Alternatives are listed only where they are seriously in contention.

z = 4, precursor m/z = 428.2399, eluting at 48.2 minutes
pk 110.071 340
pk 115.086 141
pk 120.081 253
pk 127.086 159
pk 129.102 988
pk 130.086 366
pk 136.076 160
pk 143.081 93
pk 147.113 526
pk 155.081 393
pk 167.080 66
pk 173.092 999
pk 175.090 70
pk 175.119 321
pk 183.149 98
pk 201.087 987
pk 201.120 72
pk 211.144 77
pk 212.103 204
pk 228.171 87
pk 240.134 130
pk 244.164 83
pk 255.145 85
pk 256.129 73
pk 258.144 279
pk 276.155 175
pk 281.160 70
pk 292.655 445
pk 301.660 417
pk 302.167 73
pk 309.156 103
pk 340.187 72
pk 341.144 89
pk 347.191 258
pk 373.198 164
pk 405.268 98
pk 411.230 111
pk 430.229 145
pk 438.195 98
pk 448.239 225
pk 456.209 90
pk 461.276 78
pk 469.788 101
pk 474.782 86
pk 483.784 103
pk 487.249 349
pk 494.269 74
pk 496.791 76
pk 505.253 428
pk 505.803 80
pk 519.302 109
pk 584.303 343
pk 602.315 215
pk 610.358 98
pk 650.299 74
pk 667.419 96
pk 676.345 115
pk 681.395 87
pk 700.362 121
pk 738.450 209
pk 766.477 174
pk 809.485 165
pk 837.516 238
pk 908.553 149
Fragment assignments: y1 147.113, y2 276.155, y3 347.191, y4 448.239, y6 602.315, y6^2 301.660, b2 201.087, b7 766.477, b9^2 483.784, b10^2 519.302, y1-H2O 129.102, y1-NH3 130.086, y2-H2O 258.144, y4-H2O 430.229, y5-H2O 487.249, y6-H2O 584.303, y6-H2O^2 292.655, b9-H2O^2 474.782, a2 173.092, internal AA-CO 115.086, internal PG-CO 127.086, internal AA 143.081, internal PG 155.081, internal PL-CO 183.149, internal PL 211.144, internal VK 228.171, internal AAP 240.134, internal PGT 256.129, internal PLE 340.187, internal PGTAE 456.209
Putative peptide: AEVKKPLEAAAPGTAEK
Probability correct: 99%
Close rivals: n/a
Bond coverage: 9 of 16
Protein: Serpin H1 (Serpinh1, P19324)
Protein positions: 18-34
Organism: Mus musculus
Measured neutral mass: 1708.930 Da
Termini: one end was not made by the enzyme
Order taken from the database: A1-E2, V3-L7, E8-A9, P12-G13

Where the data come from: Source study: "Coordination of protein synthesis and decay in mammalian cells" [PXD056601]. Taxon: Mus musculus. Digested with trypsin. For these measurements the instrument was Orbitrap Exploris 480 and fragmentation was done by HCD.